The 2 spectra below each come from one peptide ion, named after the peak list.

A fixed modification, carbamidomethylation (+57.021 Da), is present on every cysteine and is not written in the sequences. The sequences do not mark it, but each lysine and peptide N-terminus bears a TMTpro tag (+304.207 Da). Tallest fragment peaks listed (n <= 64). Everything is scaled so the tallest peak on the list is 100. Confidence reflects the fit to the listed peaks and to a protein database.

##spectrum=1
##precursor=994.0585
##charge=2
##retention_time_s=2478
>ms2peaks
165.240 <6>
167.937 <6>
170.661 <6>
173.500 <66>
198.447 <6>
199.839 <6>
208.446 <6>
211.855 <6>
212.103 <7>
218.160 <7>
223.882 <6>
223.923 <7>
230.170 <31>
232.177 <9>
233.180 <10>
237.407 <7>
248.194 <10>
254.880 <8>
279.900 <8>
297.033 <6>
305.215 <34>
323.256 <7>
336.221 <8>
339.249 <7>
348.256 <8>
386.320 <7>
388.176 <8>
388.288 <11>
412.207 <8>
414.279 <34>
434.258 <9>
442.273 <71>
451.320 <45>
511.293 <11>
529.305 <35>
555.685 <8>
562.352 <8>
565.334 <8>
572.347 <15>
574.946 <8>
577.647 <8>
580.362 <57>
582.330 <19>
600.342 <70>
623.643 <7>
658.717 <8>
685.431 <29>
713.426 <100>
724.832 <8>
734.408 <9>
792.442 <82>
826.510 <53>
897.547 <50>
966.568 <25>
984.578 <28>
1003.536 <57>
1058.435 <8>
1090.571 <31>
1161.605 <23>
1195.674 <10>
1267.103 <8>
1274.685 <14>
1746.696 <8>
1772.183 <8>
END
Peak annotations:
y1+: 451.320
y2+: 580.362
y4+: 792.442
y6+: 1003.536
y7+: 1090.571
y8+: 1161.605
y9+: 1274.685
b1+: 442.273
b2+: 529.305
b3+: 600.342
b4+: 713.426
b5+: 826.510
b6+: 897.547
b7+: 984.578
b9+: 1195.674
y2-H2O+: 562.352
b2-H2O+: 511.293
b3-H2O+: 582.330
b7-H2O+: 966.568
a1+: 414.279
a3+: 572.347
a4+: 685.431
internal-PN: 212.103
cleaved tag: 305.215
Assignment: HSAILASPNPDEK - 0.99
Error: -0.3 ppm
Explained intensity: 70%
Backbone bonds with an ion: 10 of 12
Species: Rattus norvegicus

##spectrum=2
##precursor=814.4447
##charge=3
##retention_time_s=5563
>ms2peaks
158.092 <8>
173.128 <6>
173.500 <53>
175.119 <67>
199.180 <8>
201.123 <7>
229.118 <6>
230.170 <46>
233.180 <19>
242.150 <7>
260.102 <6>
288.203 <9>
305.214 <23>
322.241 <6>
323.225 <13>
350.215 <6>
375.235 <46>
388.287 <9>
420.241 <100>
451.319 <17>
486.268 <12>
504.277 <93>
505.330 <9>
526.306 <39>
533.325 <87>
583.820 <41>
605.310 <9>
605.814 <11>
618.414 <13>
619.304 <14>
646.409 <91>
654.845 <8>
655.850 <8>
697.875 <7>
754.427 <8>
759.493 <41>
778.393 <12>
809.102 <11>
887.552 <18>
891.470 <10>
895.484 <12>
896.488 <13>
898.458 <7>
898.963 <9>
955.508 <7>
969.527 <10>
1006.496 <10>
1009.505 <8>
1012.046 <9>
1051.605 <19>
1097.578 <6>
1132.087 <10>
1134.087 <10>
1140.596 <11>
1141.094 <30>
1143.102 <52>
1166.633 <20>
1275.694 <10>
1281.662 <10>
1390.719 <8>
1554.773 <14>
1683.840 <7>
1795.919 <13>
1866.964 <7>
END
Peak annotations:
y1+: 175.119
y2+: 288.203
y3+: 375.235
y4+: 504.277
y5+: 619.304
y6+: 1051.605
y6++: 526.306
y7+: 1166.633
y7++: 583.820
y8+: 1281.662
y9++: 697.875
y10+: 1554.773
y12+: 1795.919
y12++: 898.458
b1+: 420.241
b2+: 533.325
b3+: 646.409
b4+: 759.493
b5+: 887.552
b8+: 1275.694
b9+: 1390.719
b11++: 969.527
y1-NH3+: 158.092
y4-H2O+: 486.268
a2+: 505.330
a3+: 618.414
internal-SI-CO: 173.128
internal-SI: 201.123
internal-LD: 229.118
internal-LQ: 242.150
internal-DDKD: 778.393
cleaved tag: 305.214
y12++ iso1: 898.963
Assignment: DLILQCLDDKDESIR - 0.99
Error: -0.2 ppm
Explained intensity: 67%
Backbone bonds with an ion: 14 of 14
Species: Rattus norvegicus

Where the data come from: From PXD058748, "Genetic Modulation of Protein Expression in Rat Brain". The sample was prepared from Rattus norvegicus. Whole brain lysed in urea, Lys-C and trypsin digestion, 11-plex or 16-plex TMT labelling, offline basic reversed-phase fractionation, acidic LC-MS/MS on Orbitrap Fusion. Recorded for this sample: material: whole brain. The peptides result from digestion with trypsin. Instrument used: Orbitrap Fusion. Fragmentation used: HCD.